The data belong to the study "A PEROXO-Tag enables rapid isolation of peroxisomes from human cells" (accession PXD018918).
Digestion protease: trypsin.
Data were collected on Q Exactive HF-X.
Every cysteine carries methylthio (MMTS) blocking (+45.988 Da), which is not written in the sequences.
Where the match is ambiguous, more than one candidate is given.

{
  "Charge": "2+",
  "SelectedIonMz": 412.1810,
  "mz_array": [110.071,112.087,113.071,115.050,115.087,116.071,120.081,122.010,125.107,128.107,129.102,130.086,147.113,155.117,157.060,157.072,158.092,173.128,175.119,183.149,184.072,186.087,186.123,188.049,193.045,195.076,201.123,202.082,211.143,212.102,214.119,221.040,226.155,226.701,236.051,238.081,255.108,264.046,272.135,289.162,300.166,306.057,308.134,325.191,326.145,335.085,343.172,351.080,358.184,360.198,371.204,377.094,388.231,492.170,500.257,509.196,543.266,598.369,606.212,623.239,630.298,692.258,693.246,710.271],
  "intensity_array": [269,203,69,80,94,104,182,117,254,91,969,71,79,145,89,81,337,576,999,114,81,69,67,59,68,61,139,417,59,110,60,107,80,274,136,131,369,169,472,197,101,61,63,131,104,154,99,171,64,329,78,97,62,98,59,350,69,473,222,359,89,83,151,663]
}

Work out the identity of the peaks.
175.119 [y1]; 289.162 [y2]; 360.198 [y3]; 509.196 [y4]; 623.239 [y5]; 710.271 [y6]; 201.123 [b2]; 158.092 [y1-NH3]; 272.135 [y2-NH3]; 343.172 [y3-NH3]; 492.170 [y4-NH3]; 606.212 [y5-NH3]; 692.258 [y6-H2O]; 693.246 [y6-NH3]; 173.128 [a2]; 184.072 [int(SN-H2O)]; 186.087 [int(AN)]; 193.045 [int(CA-CO)]; 202.082 [int(SN)]; 221.040 [int(CA)]; 236.051 [int(NC-CO)]; 264.046 [int(NC)]; 335.085 [int(NCA)]; 351.080 [int(SNC)]; 112.087 [immonium R-NH3]

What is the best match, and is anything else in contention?
LSNCANR, 99%

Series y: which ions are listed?
y1, y2, y3, y4, y5 and y6.

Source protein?
Protein O-GlcNAcase (OGA, O60502), residues 628 to 634.

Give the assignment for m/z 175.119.
You are looking at y1 at m/z 175.119, which corresponds to the last residue (R), charge 1+.